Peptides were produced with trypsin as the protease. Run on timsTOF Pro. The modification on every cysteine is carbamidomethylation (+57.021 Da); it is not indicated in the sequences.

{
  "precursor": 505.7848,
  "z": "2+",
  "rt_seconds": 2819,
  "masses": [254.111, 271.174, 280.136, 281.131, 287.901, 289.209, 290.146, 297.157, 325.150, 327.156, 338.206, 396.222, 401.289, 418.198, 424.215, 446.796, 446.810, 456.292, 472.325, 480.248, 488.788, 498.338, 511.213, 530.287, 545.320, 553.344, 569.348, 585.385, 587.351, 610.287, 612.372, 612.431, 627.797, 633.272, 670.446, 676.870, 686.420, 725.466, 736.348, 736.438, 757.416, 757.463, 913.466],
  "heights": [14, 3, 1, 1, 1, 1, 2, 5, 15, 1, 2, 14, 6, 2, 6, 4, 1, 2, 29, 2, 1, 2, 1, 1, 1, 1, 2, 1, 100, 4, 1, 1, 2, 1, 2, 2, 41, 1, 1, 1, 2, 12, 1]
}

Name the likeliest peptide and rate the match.
(-17.03)-QAAAVDALLR, probability 0.99

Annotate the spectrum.
mz,ion
401.289,y3
472.325,y4
587.351,y5
686.420,y6
757.463,y7
254.111,b3
325.150,b4
424.215,b5
610.287,b7
271.174,y2-NH3
569.348,y5-H2O
297.157,a4
396.222,a5

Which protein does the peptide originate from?
Zinc-dependent metalloprotease, MMP subfamily 2 (CCNA_03467, A0A0H3CF07), residues 623 to 632.